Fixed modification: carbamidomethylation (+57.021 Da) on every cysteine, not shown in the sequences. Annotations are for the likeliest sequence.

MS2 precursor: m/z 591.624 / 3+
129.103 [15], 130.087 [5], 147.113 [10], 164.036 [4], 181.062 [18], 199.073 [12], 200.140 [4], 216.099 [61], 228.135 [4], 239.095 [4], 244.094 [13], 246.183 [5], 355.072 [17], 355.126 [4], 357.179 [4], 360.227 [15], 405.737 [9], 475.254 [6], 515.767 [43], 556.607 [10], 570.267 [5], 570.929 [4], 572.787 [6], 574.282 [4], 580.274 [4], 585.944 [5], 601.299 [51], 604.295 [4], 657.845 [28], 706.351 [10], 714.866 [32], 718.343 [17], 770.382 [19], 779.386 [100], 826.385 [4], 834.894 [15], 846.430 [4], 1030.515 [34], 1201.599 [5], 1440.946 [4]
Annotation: 779.386 = y14++; 216.099 = b2; 601.299 = y11++; 515.767 = y9++; 1030.515 = y9; 714.866 = y13++; 657.845 = y12++; 770.382 = y14-H2O++; 718.343 = y6; 360.227 = y3; 834.894 = y15-NH3++; 129.103 = y1-H2O; 244.094 = int. EN; 199.073 = b2-NH3; 706.351 = y13-NH3++; 147.113 = y1; 572.787 = y10++; 475.254 = y4; 130.087 = y1-NH3; 1201.599 = y11; 246.183 = y2; 585.944 = p-NH3+++; 200.140 = int. NL-CO; 604.295 = y5; 846.430 = y7; 357.179 = int. ENL; 228.135 = int. NL
Proposed peptide: SQENLGNPSKNEDNVK
Posterior probability: 99%
Modified residues: none
Theoretical neutral mass: 1771.8337 Da
Matched intensity: 85%
Backbone bonds with an ion: 13 of 15
From protein: Protein FAM234A (FAM234A, Q9H0X4)
Position in protein: 21-36
Taxon: Homo sapiens
Residues the ladder does not order: S1-Q2, P8-S9

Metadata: This sample is of Homo sapiens origin. The proteins were cleaved with trypsin. Fragmentation type: HCD.